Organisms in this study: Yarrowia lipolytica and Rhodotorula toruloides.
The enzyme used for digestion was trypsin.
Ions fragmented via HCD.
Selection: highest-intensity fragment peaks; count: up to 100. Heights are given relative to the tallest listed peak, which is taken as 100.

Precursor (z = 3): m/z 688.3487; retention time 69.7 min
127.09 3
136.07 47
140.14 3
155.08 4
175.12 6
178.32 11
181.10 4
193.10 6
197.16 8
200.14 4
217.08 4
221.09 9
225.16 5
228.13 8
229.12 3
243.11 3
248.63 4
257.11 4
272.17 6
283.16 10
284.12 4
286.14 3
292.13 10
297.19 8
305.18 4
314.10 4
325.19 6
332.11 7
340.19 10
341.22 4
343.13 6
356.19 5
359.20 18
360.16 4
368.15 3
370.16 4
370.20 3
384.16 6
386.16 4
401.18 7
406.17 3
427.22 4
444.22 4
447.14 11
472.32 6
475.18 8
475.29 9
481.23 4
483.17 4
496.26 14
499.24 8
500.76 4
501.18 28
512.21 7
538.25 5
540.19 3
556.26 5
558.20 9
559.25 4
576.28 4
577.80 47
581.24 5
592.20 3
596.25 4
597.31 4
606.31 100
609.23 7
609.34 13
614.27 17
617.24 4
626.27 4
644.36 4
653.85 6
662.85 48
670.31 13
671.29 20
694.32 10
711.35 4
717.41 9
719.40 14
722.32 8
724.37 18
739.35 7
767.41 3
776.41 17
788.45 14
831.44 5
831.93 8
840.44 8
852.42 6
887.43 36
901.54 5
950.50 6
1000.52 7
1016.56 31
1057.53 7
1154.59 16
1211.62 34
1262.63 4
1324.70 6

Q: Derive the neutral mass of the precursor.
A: Mass (neutral) 2062.024 Da, computed as (m/z − 1.00728) × 3.

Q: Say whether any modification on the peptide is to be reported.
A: The answer is no.

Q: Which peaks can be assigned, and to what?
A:
175.12	y1
272.17	y2
359.20	y3
496.26	y4
248.63	y4++
609.34	y5
305.18	y5++
724.37	y6
887.43	y7
444.22	y7++
1000.52	y8
500.76	y8++
1057.53	y9
1154.59	y10
577.80	y10++
1211.62	y11
606.31	y11++
1324.70	y12
662.85	y12++
719.40	y13++
776.41	y14++
840.44	y15++
950.50	y17++
221.09	b2
384.16	b3
512.21	b4
739.35	b6
852.42	b7
597.31	y11-H2O++
653.85	y12-H2O++
767.41	y14-H2O++
831.44	y15-H2O++
831.93	y15-NH3++
609.23	b5-NH3
722.32	b6-NH3
193.10	a2
711.35	a6
127.09	int. GP-CO
155.08	int. GP
200.14	int. NL-CO
228.13	int. NL
229.12	int. DI
243.11	int. QN
292.13	int. YQ
325.19	int. IGPG
341.22	int. NLI
356.19	int. QNL
406.17	int. YQN
136.07	immonium Y

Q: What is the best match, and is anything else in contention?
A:
  YGYQNLIGPGLYDIHSPR (high)